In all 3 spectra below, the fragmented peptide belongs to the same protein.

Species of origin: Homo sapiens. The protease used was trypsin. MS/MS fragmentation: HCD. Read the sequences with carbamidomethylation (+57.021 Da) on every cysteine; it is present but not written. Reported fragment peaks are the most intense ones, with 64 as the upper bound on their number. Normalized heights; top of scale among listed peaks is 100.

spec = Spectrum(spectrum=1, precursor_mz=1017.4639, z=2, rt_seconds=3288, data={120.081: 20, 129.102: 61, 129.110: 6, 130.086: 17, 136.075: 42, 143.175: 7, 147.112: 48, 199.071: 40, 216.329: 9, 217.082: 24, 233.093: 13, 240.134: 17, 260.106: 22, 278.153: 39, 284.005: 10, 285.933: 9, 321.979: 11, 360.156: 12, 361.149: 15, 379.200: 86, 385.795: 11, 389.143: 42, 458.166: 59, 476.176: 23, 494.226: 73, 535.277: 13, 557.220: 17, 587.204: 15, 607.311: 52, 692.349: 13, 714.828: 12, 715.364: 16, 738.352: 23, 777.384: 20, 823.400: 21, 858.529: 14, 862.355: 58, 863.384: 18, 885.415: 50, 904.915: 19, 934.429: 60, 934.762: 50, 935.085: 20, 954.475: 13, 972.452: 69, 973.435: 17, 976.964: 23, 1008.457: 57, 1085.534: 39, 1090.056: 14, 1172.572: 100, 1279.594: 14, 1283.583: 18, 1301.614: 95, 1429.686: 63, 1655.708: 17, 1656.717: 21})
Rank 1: (-17.03)-QNYSEKESLSFMIDTMK
Posterior probability: 0.99
Ions assigned: 120.081 (immonium F), 129.102 (y1-H2O), 130.086 (y1-NH3), 136.075 (immonium Y), 147.112 (y1), 199.071 (internal-SE-H2O), 217.082 (internal-SE), 233.093 (internal-TM), 278.153 (y2), 360.156 (internal-MID), 361.149 (a3), 379.200 (y3), 389.143 (b3), 458.166 (b4-H2O), 476.176 (b4), 494.226 (y4), 587.204 (b5-H2O), 607.311 (y5), 715.364 (y12++), 738.352 (y6), 823.400 (y14++), 862.355 (b7), 885.415 (y7), 904.915 (y15++), 972.452 (y8), 1008.457 (p-H2O++), 1085.534 (y9), 1172.572 (y10), 1283.583 (y11-H2O), 1301.614 (y11), 1429.686 (y12), 1655.708 (b14), 1656.717 (b14 iso1)

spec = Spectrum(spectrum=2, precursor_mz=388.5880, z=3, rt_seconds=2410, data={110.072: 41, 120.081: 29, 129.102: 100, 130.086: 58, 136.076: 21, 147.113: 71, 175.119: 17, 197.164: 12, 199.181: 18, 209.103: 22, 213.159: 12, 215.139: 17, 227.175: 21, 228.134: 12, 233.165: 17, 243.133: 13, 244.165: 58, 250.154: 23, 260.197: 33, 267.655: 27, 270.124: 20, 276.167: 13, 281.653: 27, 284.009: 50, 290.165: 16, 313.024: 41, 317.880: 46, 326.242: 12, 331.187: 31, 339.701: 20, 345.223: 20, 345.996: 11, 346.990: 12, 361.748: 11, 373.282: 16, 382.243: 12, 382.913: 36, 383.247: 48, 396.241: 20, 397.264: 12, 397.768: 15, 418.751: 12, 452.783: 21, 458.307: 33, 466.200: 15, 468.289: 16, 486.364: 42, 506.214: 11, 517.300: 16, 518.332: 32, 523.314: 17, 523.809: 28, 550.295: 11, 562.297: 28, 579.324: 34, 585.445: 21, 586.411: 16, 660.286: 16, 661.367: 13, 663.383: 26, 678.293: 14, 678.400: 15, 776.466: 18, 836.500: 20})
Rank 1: KLQ(+0.98)AHVLLIK
Posterior probability: 0.99
Ions assigned: 110.072 (immonium H), 129.102 (y1-H2O), 130.086 (y1-NH3), 147.113 (y1), 260.197 (y2), 281.653 (b5-NH3++), 290.165 (b5++), 326.242 (internal-VLL), 331.187 (b6-NH3++), 339.701 (b6++), 361.748 (y6++), 373.282 (y3), 382.913 (p-NH3+++), 383.247 (p-NH3+++ iso1), 396.241 (b7++), 397.264 (y7++), 452.783 (b8++), 486.364 (y4), 518.332 (y9++), 562.297 (b5-NH3), 579.324 (b5), 661.367 (b6-NH3), 678.400 (b6)

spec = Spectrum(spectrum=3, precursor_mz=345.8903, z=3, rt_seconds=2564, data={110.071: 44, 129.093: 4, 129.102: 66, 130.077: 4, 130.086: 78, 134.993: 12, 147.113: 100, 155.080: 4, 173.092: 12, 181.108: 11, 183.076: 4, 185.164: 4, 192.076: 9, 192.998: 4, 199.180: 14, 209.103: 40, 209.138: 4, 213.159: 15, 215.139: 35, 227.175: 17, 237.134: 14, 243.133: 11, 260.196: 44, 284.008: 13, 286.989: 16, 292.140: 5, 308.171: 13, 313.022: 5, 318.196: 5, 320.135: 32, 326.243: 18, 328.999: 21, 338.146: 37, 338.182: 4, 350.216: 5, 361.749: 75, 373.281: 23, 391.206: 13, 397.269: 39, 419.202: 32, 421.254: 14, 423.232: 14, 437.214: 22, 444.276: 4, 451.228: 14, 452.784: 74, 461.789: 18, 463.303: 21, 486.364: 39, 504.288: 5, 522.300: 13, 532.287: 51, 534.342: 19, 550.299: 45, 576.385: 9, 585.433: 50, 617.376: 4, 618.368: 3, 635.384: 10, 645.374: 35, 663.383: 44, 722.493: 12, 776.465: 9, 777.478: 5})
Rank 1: LQ(+0.98)AHVLLIK
Posterior probability: 0.99
Ions assigned: 110.071 (immonium H), 129.102 (y1-H2O), 130.086 (y1-NH3), 147.113 (y1), 181.108 (internal-AH-CO), 185.164 (internal-VL-CO), 199.180 (internal-LL-CO), 209.103 (internal-AH), 209.138 (internal-HV-CO), 213.159 (internal-VL), 215.139 (a2), 227.175 (internal-LL), 237.134 (internal-HV), 243.133 (b2), 260.196 (y2), 308.171 (internal-AHV), 326.243 (internal-VLL), 338.146 (internal-Q(+0.98)AH), 350.216 (internal-HVL), 361.749 (y6++), 373.281 (y3), 397.269 (y7++), 421.254 (internal-AHVL), 423.232 (a4), 437.214 (internal-Q(+0.98)AHV), 451.228 (b4), 461.789 (y8++), 463.303 (internal-HVLL), 486.364 (y4), 522.300 (a5), 532.287 (b5-H2O), 550.299 (b5), 585.433 (y5), 635.384 (a6), 645.374 (b6-H2O), 663.383 (b6), 722.493 (y6), 776.465 (b7)

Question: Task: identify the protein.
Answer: Serine hydrolase-like protein 2 (SERHL2, Q9H4I8).

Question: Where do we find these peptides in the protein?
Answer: KLQAHVLLIK (235-244), LQAHVLLIK (236-244), QNYSEKESLSFMIDTMK (254-270).

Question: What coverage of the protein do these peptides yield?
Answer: The peptides include 27 of the 314 residues of the protein (9%).